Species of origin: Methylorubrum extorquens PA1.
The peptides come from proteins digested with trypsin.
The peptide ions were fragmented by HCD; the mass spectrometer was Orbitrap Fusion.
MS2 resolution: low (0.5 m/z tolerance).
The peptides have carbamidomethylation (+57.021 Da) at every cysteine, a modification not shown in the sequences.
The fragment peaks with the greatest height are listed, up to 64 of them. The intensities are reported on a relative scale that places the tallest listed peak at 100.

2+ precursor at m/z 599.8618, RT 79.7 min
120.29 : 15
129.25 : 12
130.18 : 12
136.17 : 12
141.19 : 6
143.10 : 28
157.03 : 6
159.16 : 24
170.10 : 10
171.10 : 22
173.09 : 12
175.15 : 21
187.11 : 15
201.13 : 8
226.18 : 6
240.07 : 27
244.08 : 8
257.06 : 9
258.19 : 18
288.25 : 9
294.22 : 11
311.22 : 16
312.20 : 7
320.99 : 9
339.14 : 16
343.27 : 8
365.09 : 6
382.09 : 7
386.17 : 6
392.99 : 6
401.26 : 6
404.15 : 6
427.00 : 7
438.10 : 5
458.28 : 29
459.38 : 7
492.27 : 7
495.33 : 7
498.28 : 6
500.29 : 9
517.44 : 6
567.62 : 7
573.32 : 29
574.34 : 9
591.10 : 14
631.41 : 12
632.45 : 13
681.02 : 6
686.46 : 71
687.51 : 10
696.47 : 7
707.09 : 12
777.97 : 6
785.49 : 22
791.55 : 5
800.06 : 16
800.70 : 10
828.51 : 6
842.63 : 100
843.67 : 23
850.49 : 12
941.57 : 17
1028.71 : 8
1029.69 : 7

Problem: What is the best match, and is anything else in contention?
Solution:
1. GLSVGVIDGLIR | 99%

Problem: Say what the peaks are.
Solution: a2 (143.10), y1-H2O (157.03), b2 (171.10), y1 (175.15), b3-H2O (240.07), b3 (258.19), y2 (288.25), b4-H2O (339.14), a5 (386.17), y3 (401.26), y4 (458.28), y4 isotope (459.38), b6-H2O (495.33), y5 (573.32), y5 isotope (574.34), parent-H2O++ (591.10), y6 (686.46), y6 isotope (687.51), y7 (785.49), y8 (842.63), y8 isotope (843.67), y9 (941.57), y10 (1028.71)

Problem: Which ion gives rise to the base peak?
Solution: mz=842.63; ion=y8; description=the last 8 residues (GVIDGLIR), charge 1+

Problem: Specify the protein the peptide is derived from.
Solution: Phosphoserine phosphatase (serB, A0AAX3W9Z8), residues 140 to 151.

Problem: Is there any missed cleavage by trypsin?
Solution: Missed sites: 0.

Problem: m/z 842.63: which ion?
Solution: It is y8 at m/z 842.63: the last 8 residues (GVIDGLIR), charge 1+.